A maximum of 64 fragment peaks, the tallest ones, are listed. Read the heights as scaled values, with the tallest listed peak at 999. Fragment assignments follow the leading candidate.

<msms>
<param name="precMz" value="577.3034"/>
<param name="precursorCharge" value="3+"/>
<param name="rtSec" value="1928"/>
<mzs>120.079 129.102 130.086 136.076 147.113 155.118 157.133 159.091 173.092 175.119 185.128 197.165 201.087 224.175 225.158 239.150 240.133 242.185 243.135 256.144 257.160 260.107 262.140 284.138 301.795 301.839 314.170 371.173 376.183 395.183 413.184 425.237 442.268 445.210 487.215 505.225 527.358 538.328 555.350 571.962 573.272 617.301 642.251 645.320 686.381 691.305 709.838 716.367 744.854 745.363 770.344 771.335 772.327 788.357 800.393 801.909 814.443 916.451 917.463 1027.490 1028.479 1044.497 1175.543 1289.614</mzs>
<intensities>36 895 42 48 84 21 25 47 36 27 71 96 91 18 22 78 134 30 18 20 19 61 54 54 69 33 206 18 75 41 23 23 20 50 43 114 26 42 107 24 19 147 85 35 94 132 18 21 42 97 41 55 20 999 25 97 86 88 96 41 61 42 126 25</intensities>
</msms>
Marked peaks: 129.102 is y1-H2O | 130.086 is y1-NH3 | 147.113 is y1 | 157.133 is internal LA-CO | 159.091 is Imm-W | 173.092 is internal AE-CO | 185.128 is internal LA | 201.087 is internal AE | 224.175 is b2-H2O | 225.158 is b2-NH3 | 242.185 is b2 | 243.135 is internal EI | 256.144 is internal PW-CO | 257.160 is internal QK | 260.107 is internal MQ | 262.140 is y2 | 284.138 is internal PW | 314.170 is internal LAE | 376.183 is y3 | 413.184 is internal PWE | 425.237 is b4-NH3 | 442.268 is b4 | 445.210 is internal AEIM | 487.215 is y4-H2O | 505.225 is y4 | 527.358 is a5 | 538.328 is b5-NH3 | 555.350 is b5 | 642.251 is internal PWEND | 686.381 is b6 | 691.305 is y5 | 744.854 is y12++ | 770.344 is y6-H2O | 771.335 is y6-NH3 | 788.357 is y6 | 814.443 is b7 | 916.451 is y7 | 1027.490 is y8-NH3 | 1044.497 is y8 | 1175.543 is y9
Peptide candidates:
1) KLAEIMQKPWENDK - 0.99
Mods: none | Elemental formula: C77H124N20O23S | Theoretical neutral mass: 1728.8869 Da | Bonds covered: 11 of 13 | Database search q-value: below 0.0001 | From protein: V-type proton ATPase subunit H (SMACR_04272, A0A8S9A232) | Position in protein: 405-418 | Taxon: Sordaria macrospora

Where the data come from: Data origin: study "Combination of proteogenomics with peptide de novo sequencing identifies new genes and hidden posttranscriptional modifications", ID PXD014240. The sample derives from Sordaria macrospora. Experimental condition: strain: R19027 (wild type); genotype: wild type; genome: PRJNA391581; material: mycelium; time: 7 days; medium: BMM liquid medium; method: trypsin digestion, pH 8. Proteins were digested with trypsin.